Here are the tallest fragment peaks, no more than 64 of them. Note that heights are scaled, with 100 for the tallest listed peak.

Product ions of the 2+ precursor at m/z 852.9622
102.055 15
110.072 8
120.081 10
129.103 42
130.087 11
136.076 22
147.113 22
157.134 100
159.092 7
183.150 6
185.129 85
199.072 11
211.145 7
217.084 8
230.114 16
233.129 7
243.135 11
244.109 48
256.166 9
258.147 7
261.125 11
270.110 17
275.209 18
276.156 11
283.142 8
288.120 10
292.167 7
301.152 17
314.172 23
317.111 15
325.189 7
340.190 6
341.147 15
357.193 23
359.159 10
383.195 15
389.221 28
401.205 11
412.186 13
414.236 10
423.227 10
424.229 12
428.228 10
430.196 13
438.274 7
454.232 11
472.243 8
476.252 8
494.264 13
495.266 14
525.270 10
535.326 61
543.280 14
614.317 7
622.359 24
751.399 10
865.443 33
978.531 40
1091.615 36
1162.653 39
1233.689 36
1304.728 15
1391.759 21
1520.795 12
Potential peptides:
  ALESAAALLNESPYKK (confident)
Elemental formula: C76H125N19O25
Monoisotopic mass: 1703.9094 Da
Cleavages seen: 14 of 15
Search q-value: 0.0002
Stretches of unproven order: A1-L2
Identified fragments:
157.134,a2+
185.129,b2+
535.326,y4+
129.103,y1-H2O+
978.531,y8+
1162.653,y10+
1233.689,y11+
1091.615,y9+
865.443,y7+
389.221,int(PYK)
622.359,y5+
314.172,b3+
147.113,y1+
136.076,imm Y
1391.759,y13+
275.209,y2+
301.152,int(SAAA)
270.110,int(ESA-H2O)
230.114,int(SAA)
1304.728,y12+
102.055,imm E
383.195,b4-H2O+
543.280,b6+
1520.795,y14+
454.232,b5-H2O+
261.125,int(PY)
199.072,int(ES-H2O)
401.205,b4+
130.087,y1-NH3+
243.135,int(LE)
359.159,int(ESAA)
525.270,b6-H2O+
751.399,y6+
288.120,int(ESA)
256.166,int(AAL)
472.243,b5+
217.084,int(ES)
476.252,int(SPYK)
292.167,int(YK)
233.129,int(PY-CO)
438.274,y3+
614.317,b7+

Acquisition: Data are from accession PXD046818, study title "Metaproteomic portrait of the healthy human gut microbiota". Fecal samples from existing datasets; LC-MS/MS data-dependent label-free acquisition on Orbitrap instruments, no subcellular or offline peptide fractionation; preparation per original studies. Sample conditions: organism: human gut metagenome; material: feces; clinical group: healthy. Cleavage enzyme: trypsin. Run on orbitrap, fragmented with HCD.